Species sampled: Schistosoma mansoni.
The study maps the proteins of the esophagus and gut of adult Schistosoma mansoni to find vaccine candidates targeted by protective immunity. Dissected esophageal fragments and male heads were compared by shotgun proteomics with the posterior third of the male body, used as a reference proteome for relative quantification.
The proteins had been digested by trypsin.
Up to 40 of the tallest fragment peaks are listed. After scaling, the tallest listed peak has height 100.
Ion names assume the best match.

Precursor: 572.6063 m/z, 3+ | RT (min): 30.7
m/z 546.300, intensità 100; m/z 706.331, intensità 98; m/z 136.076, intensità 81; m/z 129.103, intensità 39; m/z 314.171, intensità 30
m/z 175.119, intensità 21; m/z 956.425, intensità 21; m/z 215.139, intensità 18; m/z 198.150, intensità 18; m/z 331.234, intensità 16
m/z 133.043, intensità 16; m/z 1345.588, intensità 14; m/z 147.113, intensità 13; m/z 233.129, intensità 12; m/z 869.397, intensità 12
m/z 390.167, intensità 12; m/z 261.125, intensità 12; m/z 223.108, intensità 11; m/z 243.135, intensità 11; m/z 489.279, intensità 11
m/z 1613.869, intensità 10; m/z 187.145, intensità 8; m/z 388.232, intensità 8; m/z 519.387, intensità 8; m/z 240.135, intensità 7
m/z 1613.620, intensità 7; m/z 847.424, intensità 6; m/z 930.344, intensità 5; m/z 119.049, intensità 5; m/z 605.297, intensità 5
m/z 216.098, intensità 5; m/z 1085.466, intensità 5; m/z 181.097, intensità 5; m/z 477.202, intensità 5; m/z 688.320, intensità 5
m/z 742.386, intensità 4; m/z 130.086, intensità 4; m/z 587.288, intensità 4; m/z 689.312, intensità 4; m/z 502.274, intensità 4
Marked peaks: 175.12 -> y1, 388.23 -> y3, 489.28 -> y4, 546.30 -> y5, 706.33 -> y6, 869.40 -> y7, 956.43 -> y8, 1085.47 -> y9, 1345.59 -> y11, 243.14 -> b2, 847.42 -> b7, 688.32 -> y6-H2O, 689.31 -> y6-NH3, 742.39 -> b6-H2O, 215.14 -> a2, 216.10 -> int TN, 233.13 -> int PY-CO, 261.13 -> int PY, 390.17 -> int PYE, 477.20 -> int PYES, 133.04 -> imm(C(cam)), 136.08 -> imm(Y)
Likeliest peptide: IEKPYESYC(cam)GTNVR
Conf.: very high, 99%
PTMs: carbamidomethylation on C9; Mass error: -0.8 ppm; Intensity explained: 71%; Neutral mass: 1714.797 Da